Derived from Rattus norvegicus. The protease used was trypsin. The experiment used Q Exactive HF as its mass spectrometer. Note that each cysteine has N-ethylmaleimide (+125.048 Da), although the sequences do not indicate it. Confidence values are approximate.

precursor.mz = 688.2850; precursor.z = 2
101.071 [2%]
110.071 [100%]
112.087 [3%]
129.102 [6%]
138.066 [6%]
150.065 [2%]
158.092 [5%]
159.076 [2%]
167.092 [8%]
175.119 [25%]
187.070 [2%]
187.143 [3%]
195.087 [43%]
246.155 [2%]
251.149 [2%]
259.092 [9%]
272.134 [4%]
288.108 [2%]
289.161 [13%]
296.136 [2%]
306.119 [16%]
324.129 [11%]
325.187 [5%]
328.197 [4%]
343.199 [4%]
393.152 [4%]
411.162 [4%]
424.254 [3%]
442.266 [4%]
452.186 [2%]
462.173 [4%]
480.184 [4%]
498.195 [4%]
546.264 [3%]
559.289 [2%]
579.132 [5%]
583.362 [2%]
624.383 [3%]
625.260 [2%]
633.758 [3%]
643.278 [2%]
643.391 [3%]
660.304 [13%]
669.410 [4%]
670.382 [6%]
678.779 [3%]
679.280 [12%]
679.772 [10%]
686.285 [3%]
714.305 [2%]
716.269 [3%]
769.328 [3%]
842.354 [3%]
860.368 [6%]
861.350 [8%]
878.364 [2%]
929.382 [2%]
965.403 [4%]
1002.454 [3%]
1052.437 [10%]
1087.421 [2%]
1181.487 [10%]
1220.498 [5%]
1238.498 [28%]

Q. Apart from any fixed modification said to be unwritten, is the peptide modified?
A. Yes. Modification list: dioxidation on W6.

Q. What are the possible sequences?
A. HGESSW(+31.99)NQENR [90%]

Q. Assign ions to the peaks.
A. 175.119: y1, 289.161: y2, 546.264: y4, 660.304: y5, 878.364: y6, 965.403: y7, 1052.437: y8, 1181.487: y9, 1238.498: y10, 195.087: b2, 324.129: b3, 411.162: b4, 498.195: b5, 716.269: b6, 158.092: y1-NH3, 272.134: y2-NH3, 643.278: y5-NH3, 860.368: y6-H2O, 861.350: y6-NH3, 1220.498: y10-H2O, 306.119: b3-H2O, 393.152: b4-H2O, 480.184: b5-H2O, 167.092: a2, 296.136: a3, 679.280: precursor-H2O++, 679.772: precursor-NH3++, 159.076: internal GE-CO, 187.070: internal GE, 101.071: Imm-Q, 110.071: Imm-H, 112.087: Imm-R-NH3

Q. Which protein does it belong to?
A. Phosphoglycerate mutase 2 (Pgam2, P16290), residues 11 to 21.

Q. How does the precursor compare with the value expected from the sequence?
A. A theoretical m/z of 688.2847 puts the error at +0.4 ppm.

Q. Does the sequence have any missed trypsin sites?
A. Zero.